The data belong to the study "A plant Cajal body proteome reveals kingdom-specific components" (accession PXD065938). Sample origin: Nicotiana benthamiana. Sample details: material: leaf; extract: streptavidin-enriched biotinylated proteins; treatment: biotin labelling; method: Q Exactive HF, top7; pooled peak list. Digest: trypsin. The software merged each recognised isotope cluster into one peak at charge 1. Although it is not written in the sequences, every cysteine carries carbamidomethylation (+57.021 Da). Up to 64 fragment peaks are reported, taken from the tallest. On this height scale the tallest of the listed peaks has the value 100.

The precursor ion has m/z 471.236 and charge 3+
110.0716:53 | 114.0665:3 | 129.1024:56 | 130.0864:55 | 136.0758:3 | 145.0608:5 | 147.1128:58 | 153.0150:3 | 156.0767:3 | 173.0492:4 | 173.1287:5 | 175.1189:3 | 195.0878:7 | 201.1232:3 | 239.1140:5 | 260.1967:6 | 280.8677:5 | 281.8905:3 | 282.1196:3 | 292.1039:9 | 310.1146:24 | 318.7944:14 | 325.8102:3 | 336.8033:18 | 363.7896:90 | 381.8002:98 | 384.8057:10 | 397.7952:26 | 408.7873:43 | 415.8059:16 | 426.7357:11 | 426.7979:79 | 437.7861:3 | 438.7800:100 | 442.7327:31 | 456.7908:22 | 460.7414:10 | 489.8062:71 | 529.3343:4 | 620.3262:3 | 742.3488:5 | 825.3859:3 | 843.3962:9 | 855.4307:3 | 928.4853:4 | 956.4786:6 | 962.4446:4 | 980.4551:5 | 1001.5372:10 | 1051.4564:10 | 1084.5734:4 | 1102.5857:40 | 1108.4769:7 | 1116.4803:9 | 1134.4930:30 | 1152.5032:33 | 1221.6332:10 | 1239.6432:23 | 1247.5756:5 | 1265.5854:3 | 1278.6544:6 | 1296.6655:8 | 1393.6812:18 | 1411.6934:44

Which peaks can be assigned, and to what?
147.1128: y1 +K; 260.1967: y2 +I; 529.3343: y5 +PAT; 1001.5372: y9; 1102.5857: y10 +T; 1239.6432: y11 +H; 620.3262: y11 2+; 1296.6655: y12 +G; 310.1146: b3 +DGH; 1051.4564: b10; 1152.5032: b11 +T; 1265.5854: b12 +I; 129.1024: y1-H2O; 130.0864: y1-NH3; 1084.5734: y10-H2O; 1221.6332: y11-H2O; 1278.6544: y12-H2O; 292.1039: b3-H2O; 1134.4930: b11-H2O; 1247.5756: b12-H2O; 145.0608: a2; 282.1196: a3; 1411.6934: p; 110.0716: immonium H

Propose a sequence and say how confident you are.
DGHTSNDRPATIK [99%]

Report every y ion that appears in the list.
y1, y2, y5, y9, y10, y11 and y12.